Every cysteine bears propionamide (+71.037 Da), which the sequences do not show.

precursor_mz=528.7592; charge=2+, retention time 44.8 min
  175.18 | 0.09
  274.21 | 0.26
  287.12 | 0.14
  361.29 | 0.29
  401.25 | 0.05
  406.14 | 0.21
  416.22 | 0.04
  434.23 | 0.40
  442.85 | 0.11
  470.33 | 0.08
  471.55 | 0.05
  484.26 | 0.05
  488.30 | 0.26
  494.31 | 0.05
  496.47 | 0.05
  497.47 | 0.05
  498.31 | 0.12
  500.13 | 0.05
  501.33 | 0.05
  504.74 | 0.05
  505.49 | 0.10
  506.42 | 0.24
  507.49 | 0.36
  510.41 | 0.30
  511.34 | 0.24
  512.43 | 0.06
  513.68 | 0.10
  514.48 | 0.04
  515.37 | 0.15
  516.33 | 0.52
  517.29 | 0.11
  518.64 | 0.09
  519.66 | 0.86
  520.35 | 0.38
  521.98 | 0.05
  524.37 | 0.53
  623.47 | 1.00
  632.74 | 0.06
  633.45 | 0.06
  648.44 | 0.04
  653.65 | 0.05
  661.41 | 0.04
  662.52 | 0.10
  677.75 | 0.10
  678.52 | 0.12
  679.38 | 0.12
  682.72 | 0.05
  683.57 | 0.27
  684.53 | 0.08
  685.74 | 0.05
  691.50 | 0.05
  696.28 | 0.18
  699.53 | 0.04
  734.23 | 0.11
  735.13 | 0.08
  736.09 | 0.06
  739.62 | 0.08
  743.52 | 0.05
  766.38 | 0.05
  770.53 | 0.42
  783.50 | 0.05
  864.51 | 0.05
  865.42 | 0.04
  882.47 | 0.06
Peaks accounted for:
175.18: y1 +R
274.21: y2 +V
361.29: y3 +S
524.37: y4 +Y
623.47: y5 +V
770.53: y6 +F
442.85: y7 2+ +N
287.12: b3 +DGN
434.23: b4 +F
696.28: b6 +VY
783.50: b7 +S
882.47: b8 +V
416.22: b4-H2O
515.37: b5-H2O
679.38: b6-NH3
766.38: b7-NH3
864.51: b8-H2O
519.66: precursor-H2O 2+
Top hit: DGNFVYSVR
Estimated confidence: 99%
Modified residues: none
Precursor error: +0.2 ppm
Explained intensity: 48%
Cleavages seen: 7 of 8
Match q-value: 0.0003
Protein: Oxidoreductase, NAD/FAD binding subunit (CD630_01760, Q18CR6)
Protein positions: 117-125
Measured neutral mass: 1055.504 Da

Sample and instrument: Source organism: Clostridioides difficile 630. Recorded for this sample: strain: 630Δerm; material: cells; extract: cytosolic protein fraction; medium: brain heart infusion (BHI) complex medium; time: late exponential phase; internal standard: 15N-labelled cells grown on 15N-CDCM. The sample was digested using trypsin. MS/MS on LTQ Orbitrap Velos, fragmentation by CID. MS2 resolution: low (0.5 m/z tolerance).